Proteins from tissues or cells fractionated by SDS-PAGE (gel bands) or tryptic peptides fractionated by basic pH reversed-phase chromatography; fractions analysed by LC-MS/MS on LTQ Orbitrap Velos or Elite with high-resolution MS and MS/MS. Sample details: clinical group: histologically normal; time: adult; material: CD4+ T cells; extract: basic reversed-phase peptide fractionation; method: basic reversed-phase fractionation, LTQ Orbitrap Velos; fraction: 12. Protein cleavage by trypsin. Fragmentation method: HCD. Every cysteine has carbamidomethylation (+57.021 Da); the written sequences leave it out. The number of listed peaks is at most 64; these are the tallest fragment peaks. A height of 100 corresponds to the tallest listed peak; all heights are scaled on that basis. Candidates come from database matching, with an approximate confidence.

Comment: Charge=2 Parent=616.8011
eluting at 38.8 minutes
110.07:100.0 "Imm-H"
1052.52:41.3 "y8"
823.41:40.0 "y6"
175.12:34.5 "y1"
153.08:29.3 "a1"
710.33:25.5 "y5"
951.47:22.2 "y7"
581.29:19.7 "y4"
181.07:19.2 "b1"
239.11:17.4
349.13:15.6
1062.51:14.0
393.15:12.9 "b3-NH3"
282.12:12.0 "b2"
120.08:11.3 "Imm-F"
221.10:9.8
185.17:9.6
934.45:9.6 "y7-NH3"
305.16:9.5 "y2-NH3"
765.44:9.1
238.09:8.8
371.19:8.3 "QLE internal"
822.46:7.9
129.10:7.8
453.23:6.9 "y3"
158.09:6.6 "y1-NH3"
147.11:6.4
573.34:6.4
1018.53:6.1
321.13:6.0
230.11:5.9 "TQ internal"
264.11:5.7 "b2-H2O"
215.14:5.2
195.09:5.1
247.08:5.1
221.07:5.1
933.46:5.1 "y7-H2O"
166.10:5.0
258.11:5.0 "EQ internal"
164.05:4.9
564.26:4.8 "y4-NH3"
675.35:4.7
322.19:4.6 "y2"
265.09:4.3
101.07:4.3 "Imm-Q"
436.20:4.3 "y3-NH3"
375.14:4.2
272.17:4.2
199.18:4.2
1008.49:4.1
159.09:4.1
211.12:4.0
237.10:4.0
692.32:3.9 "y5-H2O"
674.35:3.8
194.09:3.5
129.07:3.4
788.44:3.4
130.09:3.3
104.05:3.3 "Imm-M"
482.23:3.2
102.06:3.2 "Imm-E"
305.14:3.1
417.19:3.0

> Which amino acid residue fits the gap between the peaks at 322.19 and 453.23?
A gap of 131.04 fits methionine (M), residue mass 131.04.

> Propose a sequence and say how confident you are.
(carb)-HTQLEQMFR, probability 99%

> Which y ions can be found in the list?
y1, y2, y3, y4, y5, y6, y7 and y8.

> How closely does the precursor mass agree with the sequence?
From the calculated m/z, 616.7957, an error of +8.8 ppm follows.